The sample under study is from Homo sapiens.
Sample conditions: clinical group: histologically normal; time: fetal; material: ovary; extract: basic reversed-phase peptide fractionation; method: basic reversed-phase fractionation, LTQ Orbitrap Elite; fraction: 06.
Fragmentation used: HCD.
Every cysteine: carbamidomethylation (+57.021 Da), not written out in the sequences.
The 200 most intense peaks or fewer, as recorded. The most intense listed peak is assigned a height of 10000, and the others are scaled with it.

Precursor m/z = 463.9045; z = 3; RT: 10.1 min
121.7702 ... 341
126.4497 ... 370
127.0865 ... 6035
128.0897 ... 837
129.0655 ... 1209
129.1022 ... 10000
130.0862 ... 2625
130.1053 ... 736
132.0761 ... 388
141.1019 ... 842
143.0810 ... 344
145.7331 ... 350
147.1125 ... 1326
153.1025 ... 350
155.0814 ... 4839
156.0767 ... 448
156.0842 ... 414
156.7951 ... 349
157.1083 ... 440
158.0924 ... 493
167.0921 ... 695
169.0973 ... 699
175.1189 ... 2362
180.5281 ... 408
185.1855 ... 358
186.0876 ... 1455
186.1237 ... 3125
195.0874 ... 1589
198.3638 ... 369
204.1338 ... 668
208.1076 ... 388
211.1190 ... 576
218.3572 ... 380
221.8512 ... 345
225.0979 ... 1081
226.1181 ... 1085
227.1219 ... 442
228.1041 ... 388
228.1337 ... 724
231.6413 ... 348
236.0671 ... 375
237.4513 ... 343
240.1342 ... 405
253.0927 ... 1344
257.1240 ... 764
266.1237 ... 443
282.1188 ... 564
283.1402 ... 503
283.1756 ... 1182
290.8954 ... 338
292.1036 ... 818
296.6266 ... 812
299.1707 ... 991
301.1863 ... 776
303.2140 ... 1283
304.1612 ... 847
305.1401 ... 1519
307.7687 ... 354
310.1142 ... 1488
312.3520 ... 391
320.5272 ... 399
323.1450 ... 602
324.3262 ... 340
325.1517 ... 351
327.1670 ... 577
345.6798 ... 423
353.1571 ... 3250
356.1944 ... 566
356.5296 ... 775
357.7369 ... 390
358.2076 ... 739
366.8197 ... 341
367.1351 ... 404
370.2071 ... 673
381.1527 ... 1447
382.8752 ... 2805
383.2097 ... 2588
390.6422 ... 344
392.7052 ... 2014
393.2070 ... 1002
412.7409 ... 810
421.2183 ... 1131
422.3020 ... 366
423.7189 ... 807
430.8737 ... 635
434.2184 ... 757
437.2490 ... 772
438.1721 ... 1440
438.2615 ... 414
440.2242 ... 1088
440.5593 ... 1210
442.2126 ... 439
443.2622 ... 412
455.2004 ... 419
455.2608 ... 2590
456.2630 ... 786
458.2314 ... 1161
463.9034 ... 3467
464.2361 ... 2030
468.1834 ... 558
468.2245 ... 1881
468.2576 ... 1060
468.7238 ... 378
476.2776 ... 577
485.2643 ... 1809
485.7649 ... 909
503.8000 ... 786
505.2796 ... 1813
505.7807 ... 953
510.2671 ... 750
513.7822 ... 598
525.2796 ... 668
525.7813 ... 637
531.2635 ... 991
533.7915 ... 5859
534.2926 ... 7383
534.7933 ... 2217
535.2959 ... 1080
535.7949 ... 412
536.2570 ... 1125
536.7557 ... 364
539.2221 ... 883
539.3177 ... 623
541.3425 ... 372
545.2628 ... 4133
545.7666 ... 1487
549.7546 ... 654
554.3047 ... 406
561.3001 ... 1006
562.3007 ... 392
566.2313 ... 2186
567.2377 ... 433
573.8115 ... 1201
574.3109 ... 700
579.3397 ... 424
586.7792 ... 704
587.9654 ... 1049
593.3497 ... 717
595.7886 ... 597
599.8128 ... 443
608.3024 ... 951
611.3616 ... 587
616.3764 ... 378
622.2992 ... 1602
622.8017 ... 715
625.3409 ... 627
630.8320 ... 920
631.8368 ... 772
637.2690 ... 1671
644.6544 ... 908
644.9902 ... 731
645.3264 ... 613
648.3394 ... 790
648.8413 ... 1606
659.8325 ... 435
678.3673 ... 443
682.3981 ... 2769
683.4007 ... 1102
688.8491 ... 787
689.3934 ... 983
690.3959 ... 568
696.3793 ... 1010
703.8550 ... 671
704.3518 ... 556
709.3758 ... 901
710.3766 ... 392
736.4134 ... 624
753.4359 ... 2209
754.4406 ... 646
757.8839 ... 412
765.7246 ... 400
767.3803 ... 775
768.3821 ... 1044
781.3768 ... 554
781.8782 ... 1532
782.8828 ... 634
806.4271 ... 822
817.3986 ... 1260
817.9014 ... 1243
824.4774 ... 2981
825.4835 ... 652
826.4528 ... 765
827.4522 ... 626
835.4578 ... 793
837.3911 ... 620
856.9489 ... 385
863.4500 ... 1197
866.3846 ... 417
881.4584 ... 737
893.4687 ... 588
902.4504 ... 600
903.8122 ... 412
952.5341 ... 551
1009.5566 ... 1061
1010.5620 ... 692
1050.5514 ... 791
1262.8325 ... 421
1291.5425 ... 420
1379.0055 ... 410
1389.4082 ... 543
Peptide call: AGDHGQAAARPGPGK [99%]
Monoisotopic mass: 1388.6909 Da
Explained intensity: 42%
Backbone bonds with an ion: 14 of 14
Order not fixed by the main ion series: none
Peak annotations:
  129.07 b2
  129.10 y1-H2O
  130.09 y1-NH3
  130.11 y1-H2O isotope
  147.11 y1
  186.12 y2-H2O
  204.13 y2
  228.13 y5²⁺
  257.12 internal GQA
  283.18 y3-H2O
  301.19 y3
  310.11 internal GDH
  323.15 internal HGQ
  353.16 a4
  358.21 y4
  367.14 internal GDHG
  381.15 b4
  382.88 y12³⁺
  383.21 y12³⁺ isotope
  412.74 y9²⁺
  421.22 y13³⁺
  438.17 b5
  440.22 y14³⁺
  440.56 y14³⁺ isotope
  455.26 y5
  456.26 y5 isotope
  458.23 prec-NH3³⁺
  463.90 prec³⁺
  464.24 prec³⁺ isotope
  468.22 b10²⁺
  468.26 y10-NH3²⁺
  468.72 b10²⁺ isotope
  505.28 y11²⁺
  505.78 y11²⁺ isotope
  536.26 b12-H2O²⁺
  536.76 b12-H2O²⁺ isotope
  545.26 b12²⁺
  545.77 b12²⁺ isotope
  566.23 b6
  567.24 b6 isotope
  573.81 y12²⁺
  574.31 y12²⁺ isotope
  611.36 y6
  622.30 b14²⁺
  622.80 b14²⁺ isotope
  637.27 b7
  659.83 y14²⁺
  682.40 y7
  683.40 y7 isotope
  736.41 y8-NH3
  753.44 y8
  754.44 y8 isotope
  824.48 y9
  825.48 y9 isotope
  952.53 y10
  1009.56 y11
  1010.56 y11 isotope